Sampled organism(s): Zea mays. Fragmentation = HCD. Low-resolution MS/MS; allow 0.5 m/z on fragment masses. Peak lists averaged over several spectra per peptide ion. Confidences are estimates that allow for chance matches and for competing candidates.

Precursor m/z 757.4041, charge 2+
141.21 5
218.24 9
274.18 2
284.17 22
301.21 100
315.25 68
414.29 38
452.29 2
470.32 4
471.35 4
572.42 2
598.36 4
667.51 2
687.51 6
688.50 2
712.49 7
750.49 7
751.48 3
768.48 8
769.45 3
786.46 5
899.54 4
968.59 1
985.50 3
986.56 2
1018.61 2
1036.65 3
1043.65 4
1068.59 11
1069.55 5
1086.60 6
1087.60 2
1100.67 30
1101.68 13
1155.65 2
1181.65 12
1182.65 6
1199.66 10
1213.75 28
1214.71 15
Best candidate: YHIGQIDASTIPAK, probability 0.99
Mods: none; Calculated monoisotopic mass: 1512.7936 Da; Share of listed intensity explained: 85%; Bond coverage: 9 of 13
Peak annotations:
y2: 218.24
b2-17: 284.17
b2: 301.21
y3: 315.25
b3: 414.29
b4: 471.35
y7: 687.51
y7 M+1: 688.50
b6: 712.49
b9-17: 968.59
b9: 985.50
b9 M+1: 986.56
y10: 1043.65
b10-18: 1068.59
b10: 1086.60
b10 M+1: 1087.60
y11: 1100.67
y11 M+1: 1101.68
b11-18: 1181.65
b11: 1199.66
y12: 1213.75
y12 M+1: 1214.71